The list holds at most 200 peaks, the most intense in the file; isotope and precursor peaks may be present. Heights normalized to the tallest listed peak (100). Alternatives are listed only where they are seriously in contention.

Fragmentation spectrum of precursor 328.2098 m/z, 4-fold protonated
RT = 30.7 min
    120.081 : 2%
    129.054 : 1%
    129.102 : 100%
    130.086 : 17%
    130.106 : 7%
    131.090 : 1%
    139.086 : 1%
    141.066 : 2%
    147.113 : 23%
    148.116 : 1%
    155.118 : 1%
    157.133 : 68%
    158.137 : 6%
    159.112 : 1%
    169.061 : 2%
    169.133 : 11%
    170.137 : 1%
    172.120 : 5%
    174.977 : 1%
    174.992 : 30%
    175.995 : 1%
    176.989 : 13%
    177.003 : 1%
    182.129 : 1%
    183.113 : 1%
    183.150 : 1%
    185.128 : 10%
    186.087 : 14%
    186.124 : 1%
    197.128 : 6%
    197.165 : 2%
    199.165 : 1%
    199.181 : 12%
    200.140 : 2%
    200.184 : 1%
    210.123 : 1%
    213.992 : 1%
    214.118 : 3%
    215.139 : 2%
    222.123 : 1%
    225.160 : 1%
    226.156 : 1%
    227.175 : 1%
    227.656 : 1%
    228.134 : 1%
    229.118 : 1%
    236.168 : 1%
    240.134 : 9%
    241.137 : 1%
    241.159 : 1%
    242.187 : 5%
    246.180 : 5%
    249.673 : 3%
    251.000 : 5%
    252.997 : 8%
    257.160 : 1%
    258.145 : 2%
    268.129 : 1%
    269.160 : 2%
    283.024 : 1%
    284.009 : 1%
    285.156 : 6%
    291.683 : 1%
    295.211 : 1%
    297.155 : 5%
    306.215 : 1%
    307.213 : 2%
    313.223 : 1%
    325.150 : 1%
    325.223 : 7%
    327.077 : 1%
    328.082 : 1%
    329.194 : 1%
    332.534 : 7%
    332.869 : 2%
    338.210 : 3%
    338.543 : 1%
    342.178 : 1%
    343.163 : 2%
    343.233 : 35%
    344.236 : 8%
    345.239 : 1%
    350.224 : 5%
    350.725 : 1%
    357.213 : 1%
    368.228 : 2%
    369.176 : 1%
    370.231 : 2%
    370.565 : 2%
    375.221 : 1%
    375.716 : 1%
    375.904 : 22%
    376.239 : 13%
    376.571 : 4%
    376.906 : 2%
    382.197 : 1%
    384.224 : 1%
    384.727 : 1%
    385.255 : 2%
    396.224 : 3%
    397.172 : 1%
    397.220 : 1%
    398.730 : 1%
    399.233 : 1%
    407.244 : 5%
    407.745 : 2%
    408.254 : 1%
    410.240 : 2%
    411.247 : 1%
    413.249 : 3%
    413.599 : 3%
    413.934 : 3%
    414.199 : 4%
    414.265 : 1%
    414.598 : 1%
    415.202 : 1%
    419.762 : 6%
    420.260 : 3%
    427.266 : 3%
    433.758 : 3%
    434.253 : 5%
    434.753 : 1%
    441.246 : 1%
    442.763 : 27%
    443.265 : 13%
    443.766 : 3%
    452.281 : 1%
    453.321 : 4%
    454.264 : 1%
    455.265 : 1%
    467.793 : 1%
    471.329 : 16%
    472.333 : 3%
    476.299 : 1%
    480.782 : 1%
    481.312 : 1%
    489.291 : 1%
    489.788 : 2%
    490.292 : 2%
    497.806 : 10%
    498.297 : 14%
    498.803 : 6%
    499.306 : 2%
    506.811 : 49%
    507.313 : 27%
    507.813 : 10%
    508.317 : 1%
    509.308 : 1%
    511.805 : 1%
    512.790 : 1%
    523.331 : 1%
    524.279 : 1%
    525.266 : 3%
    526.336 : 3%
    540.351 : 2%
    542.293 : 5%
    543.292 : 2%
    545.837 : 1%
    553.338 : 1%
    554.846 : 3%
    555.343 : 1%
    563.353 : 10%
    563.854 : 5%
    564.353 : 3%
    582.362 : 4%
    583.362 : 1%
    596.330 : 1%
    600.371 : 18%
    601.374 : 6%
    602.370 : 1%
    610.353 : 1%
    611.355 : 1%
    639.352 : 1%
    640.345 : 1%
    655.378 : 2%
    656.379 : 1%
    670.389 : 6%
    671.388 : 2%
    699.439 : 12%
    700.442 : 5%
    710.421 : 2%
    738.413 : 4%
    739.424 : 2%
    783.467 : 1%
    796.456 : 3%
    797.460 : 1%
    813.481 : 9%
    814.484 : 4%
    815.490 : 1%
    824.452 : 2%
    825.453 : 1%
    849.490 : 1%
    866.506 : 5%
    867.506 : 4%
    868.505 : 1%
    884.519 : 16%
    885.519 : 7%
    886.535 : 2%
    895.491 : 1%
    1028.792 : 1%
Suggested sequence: ALLKANVEKPVK
Conf.: near certain
PTMs: none
Molecular formula: C60H108N16O16
Fragment assignments: 129.102 = y1-H2O | 130.086 = y1-NH3 | 130.106 = y1-H2O+i | 131.090 = y1-NH3+i | 147.113 = y1 | 148.116 = y1+i | 157.133 = a2 | 158.137 = a2+i | 169.133 = internal PV-CO | 170.137 = internal PV-CO+i | 172.120 = y3(2+) | 185.128 = b2 | 186.087 = internal AN | 186.124 = internal NV-CO | 197.128 = internal PV | 199.181 = internal LL-CO | 200.140 = internal KA | 200.184 = internal LL-CO+i | 214.118 = internal NV | 226.156 = internal KP | 227.175 = internal LL | 227.656 = y4-NH3(2+) | 229.118 = internal VE | 236.168 = y4(2+) | 240.134 = internal EK-H2O | 241.137 = internal EK-H2O+i | 242.187 = internal LK | 246.180 = y2 | 258.145 = internal EK | 285.156 = internal ANV | 291.683 = y5-H2O(2+) | 313.223 = internal LKA | 325.150 = internal NVE-H2O | 325.223 = y3-H2O | 338.210 = y9(3+) | 338.543 = y9(3+)+i | 343.163 = internal NVE | 343.233 = y3 | 344.236 = y3+i | 345.239 = y3+2i | 350.224 = y6(2+) | 350.725 = y6(2+)+i | 357.213 = internal VEK | 375.904 = y10(3+) | 376.239 = y10(3+)+i | 376.571 = y10(3+)+2i | 376.906 = y10(3+)+3i | 398.730 = y7-NH3(2+) | 399.233 = y7-NH3(2+)+i | 407.244 = y7(2+) | 407.745 = y7(2+)+i | 413.249 = internal KANV | 413.599 = y11(3+) | 413.934 = y11(3+)+i | 414.199 = internal ANVE | 414.265 = y11(3+)+2i | 414.598 = y11(3+)+3i | 415.202 = internal ANVE+i | 427.266 = internal LKAN | 433.758 = y8-H2O(2+) | 434.253 = y8-NH3(2+) | 434.753 = y8-NH3(2+)+i | 442.763 = y8(2+) | 443.265 = y8(2+)+i | 443.766 = y8(2+)+2i | 453.321 = y4-H2O | 454.264 = internal VEKP | 471.329 = y4 | 472.333 = y4+i | 497.806 = y9-H2O(2+) | 498.297 = y9-NH3(2+) | 498.803 = y9-NH3(2+)+i | 499.306 = y9-NH3(2+)+2i | 506.811 = y9(2+) | 507.313 = y9(2+)+i | 507.813 = y9(2+)+2i | 508.317 = y9(2+)+3i | 563.353 = y10(2+) | 563.854 = y10(2+)+i | 564.353 = y10(2+)+2i | 582.362 = b11(2+) | 600.371 = y5 | 601.374 = y5+i | 699.439 = y6 | 700.442 = y6+i | 796.456 = y7-NH3 | 797.460 = y7-NH3+i | 813.481 = y7 | 814.484 = y7+i | 815.490 = y7+2i | 866.506 = y8-H2O | 867.506 = y8-H2O+i | 868.505 = y8-H2O+2i | 884.519 = y8 | 885.519 = y8+i

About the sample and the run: The specimen is from Homo sapiens. Cleaved with trypsin. Acquired with HCD fragmentation.